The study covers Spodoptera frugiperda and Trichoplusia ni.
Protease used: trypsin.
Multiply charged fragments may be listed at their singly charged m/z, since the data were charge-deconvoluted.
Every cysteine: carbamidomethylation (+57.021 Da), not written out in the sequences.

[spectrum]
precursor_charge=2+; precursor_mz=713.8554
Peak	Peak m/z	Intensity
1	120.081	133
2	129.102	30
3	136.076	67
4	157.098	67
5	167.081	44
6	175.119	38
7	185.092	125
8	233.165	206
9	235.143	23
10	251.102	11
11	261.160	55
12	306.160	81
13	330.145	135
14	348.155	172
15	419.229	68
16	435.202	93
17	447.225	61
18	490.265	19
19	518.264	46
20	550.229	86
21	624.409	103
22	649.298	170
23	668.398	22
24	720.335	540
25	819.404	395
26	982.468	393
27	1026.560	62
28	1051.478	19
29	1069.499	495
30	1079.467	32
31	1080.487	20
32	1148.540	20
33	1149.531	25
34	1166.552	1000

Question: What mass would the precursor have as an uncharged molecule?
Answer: 1425.696 Da, the result of (m/z minus 1.00728) times 2.

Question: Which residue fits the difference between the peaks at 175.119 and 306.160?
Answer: The observed gap, 131.041, agrees with the residue mass of methionine (M), 131.040.

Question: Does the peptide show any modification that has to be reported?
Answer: No, none to report.

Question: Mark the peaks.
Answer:
y1 +R 175.119
y2 +M 306.160
y3 +E 435.202
y4 +D 550.229
y5 +V 649.298
y6 +A 720.335
y7 +V 819.404
y8 +Y 982.468
y9 +S 1069.499
y10 +P 1166.552
b2 +FL 261.160
y10-18 1148.540
y10-17 1149.531
a2 233.165
int(PS-28) 157.098
int(PS-18) 167.081
int(PS) 185.092
int(SY) 251.102
int(PSY-18) 330.145
int(PSY) 348.155
int(PSYV) 447.225
int(PSYVA) 518.264
imm F 120.081
imm Y 136.076

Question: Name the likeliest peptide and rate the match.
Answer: FLPSYVAVDEMR
Probability: 0.99